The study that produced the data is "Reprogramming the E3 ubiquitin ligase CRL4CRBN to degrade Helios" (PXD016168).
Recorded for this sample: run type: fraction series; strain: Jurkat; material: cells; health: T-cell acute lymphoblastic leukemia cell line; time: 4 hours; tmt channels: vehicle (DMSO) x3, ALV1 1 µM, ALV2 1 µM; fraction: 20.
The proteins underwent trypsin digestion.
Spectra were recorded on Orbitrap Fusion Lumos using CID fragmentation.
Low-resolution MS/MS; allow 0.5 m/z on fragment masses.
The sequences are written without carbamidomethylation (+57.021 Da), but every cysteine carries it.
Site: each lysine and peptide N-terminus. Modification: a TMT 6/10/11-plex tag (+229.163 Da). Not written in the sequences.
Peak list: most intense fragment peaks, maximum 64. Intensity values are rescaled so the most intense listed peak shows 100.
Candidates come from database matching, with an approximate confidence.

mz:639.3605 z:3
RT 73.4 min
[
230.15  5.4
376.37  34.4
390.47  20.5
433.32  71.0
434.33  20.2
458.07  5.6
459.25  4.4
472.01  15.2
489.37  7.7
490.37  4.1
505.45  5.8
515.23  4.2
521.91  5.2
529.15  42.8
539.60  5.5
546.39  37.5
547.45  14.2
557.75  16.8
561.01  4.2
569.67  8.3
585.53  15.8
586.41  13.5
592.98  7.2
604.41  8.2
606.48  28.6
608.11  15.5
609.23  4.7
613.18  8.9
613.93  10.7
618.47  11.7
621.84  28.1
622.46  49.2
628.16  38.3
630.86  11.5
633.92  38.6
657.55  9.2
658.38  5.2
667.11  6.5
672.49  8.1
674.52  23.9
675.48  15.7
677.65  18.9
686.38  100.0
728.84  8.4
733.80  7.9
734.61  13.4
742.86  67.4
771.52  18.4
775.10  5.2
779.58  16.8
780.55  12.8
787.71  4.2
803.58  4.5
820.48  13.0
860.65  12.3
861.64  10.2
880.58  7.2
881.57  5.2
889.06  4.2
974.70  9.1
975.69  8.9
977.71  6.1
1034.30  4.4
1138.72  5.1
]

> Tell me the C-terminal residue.
Lysine, i.e. K.

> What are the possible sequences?
1. IIEGHYNGEQLGK, high

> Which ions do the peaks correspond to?
y1	376.37
b5^2+	390.47
y2	433.32
y2 isotope	434.33
b6^2+	472.01
b7^2+	529.15
y3	546.39
y3 isotope	547.45
b8^2+	557.75
y8^2+	569.67
b3	585.53
b9^2+	621.84
y10-H2O^2+ or y4-NH3	657.55
y4	674.52
b11^2+	742.86
b5	779.58
y12^2+	787.71
y5	803.58
y6	860.65
y7	974.70

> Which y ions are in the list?
y1, y2, y3, y4, y5, y6, y7, y8 and y12.

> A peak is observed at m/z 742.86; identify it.
The m/z 742.86 peak is b11^2+, meaning the first 11 residues (IIEGHYNGEQL), charge 2+.

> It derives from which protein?
Glycerol-3-phosphate acyltransferase 1, mitochondrial (GPAM, Q9HCL2), residues 359 to 371.

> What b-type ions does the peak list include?
b3, b5, b6, b7, b8, b9 and b11.